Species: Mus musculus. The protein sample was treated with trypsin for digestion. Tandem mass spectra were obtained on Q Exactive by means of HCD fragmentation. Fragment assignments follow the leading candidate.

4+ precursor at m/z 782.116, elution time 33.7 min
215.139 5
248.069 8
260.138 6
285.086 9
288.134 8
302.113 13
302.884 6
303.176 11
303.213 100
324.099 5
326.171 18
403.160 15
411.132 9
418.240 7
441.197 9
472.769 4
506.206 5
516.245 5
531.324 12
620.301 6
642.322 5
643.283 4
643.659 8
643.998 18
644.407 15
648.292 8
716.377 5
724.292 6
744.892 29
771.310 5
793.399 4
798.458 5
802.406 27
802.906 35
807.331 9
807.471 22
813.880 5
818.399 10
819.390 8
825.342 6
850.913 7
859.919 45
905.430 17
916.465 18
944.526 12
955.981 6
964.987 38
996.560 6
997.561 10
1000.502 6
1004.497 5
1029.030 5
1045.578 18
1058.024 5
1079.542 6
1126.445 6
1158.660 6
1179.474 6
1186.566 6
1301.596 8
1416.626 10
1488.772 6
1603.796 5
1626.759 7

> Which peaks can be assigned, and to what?
303.213 y2; 418.240 y3; 531.324 y4; 644.407 y5; 807.471 y6; 944.526 y7; 472.769 y7^2+; 1045.578 y8; 1158.660 y9; 716.377 y12^2+; 1488.772 y13; 744.892 y13^2+; 1603.796 y14; 802.406 y14^2+; 859.919 y15^2+; 916.465 y16^2+; 964.987 y17^2+; 643.659 y17^3+; 1000.502 y18^2+; 1058.024 y19^2+; 724.292 b6; 825.342 b7; 1126.445 b9; 793.399 y14-H2O^2+; 850.913 y15-H2O^2+; 955.981 y17-H2O^2+; 807.331 b7-H2O; 1179.474 b10-H2O; 215.139 LT internal; 248.069 SC(cam) internal; 260.138 TW-CO internal; 288.134 TW internal; 302.113 WD internal; 324.099 C(cam)Y internal; 326.171 PLD internal; 403.160 TWD internal; 411.132 SC(cam)Y internal; 441.197 PLDN(deam) internal; 516.245 LTWD internal; 802.906 y14^2+ iso1

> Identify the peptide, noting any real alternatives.
AESC(cam)YLTWDAPLDN(deam)GGSEITHYIIDKR (confidence 99%)

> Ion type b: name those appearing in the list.
b6, b7 and b9.

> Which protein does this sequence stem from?
Titin (Ttn, A2ASS6), residues 17300 to 17326.

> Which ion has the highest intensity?
The peak at m/z 303.213 is assigned to y2, which represents the last 2 residues (KR), charge 1+.